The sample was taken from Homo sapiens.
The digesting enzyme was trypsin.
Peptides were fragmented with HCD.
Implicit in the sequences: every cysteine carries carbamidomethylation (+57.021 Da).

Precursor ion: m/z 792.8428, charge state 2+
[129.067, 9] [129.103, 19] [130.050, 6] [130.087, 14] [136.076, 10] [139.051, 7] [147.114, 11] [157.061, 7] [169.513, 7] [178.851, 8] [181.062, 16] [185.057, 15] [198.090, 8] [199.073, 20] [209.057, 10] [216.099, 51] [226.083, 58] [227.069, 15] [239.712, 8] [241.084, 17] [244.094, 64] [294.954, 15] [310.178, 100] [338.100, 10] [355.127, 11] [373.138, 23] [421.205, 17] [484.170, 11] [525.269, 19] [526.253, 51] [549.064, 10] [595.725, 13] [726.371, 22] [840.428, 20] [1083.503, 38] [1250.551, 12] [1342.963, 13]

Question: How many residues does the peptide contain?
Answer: Its length is 13 residues.

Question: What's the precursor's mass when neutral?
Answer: 1583.671 Da, found by subtracting 1.00728 from the m/z and multiplying the difference by 2.

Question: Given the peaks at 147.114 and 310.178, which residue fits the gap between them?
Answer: Subtraction gives 163.064, which matches the residue mass of tyrosine (Y) (163.063).

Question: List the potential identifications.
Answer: NEEENENSISQ[Deamidated]YK (fairly high, 95%)

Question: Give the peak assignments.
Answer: [(147.114, "y1"), (310.178, "y2"), (526.253, "y4"), (726.371, "y6"), (1083.503, "y9"), (244.094, "b2"), (373.138, "b3"), (129.103, "y1-H2O"), (130.087, "y1-NH3"), (226.083, "b2-H2O"), (227.069, "b2-NH3"), (355.127, "b3-H2O"), (484.170, "b4-H2O"), (216.099, "a2"), (136.076, "imm Y")]